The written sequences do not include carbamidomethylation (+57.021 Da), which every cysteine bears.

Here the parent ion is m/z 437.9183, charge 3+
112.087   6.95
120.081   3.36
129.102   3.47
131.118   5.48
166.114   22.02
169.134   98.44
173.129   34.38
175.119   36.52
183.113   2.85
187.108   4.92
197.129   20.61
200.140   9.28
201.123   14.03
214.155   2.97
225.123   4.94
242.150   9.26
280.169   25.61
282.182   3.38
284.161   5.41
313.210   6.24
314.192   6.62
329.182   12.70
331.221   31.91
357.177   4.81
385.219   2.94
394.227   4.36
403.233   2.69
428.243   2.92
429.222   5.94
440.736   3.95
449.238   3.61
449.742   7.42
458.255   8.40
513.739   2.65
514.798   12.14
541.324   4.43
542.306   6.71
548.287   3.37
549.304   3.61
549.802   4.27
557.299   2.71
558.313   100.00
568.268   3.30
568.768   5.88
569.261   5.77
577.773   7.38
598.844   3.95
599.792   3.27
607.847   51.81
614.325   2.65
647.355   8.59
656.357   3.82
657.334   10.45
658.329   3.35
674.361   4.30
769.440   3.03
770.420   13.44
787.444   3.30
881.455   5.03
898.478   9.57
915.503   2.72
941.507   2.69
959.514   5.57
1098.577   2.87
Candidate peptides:
1) PVSLQLDLDRR, 99%
Mods: none; Formula: C56H98N18O18; Calculated mass: 1310.7306 Da; Mass error: +1.8 ppm; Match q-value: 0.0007; Precursor neutral mass: 1310.733 Da
Fragment ions: {"y1": 175.119, "y2": 331.221, "y2^2": 166.114, "y4^2": 280.169, "y5": 674.361, "y6": 787.444, "y6^2": 394.227, "y7": 915.503, "y7^2": 458.255, "y8^2": 514.798, "y9^2": 558.313, "y10^2": 607.847, "b2": 197.129, "b3": 284.161, "y2-H2O": 313.210, "y2-NH3": 314.192, "y3-NH3": 429.222, "y4-H2O": 541.324, "y4-NH3": 542.306, "y5-NH3": 657.334, "y6-H2O": 769.440, "y6-NH3": 770.420, "y6-H2O^2": 385.219, "y7-NH3": 898.478, "y7-NH3^2": 449.742, "y9-H2O^2": 549.304, "y9-NH3^2": 549.802, "y10-H2O^2": 598.844, "a2": 169.134, "int. SL-CO": 173.129, "int. SL-H2O": 183.113, "int. VS": 187.108, "int. SL": 201.123, "int. LQ-CO": 214.155, "int. LQ": 242.150, "int. SLQ": 329.182, "int. QLD": 357.177, "imm R-NH3": 112.087}

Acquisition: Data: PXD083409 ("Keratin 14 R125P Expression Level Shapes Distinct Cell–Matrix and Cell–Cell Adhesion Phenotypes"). This one is from Homo sapiens. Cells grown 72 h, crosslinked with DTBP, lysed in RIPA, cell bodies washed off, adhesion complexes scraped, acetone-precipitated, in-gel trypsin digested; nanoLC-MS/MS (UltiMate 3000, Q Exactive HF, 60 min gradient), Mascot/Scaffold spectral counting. Experimental condition: material: integrin adhesion complexes from keratinocytes; time: 72 h culture; extract: DTBP-crosslinked integrin adhesion complex isolation, in-gel trypsin digestion. The proteins were cleaved with trypsin. These spectra were measured on Q Exactive HF.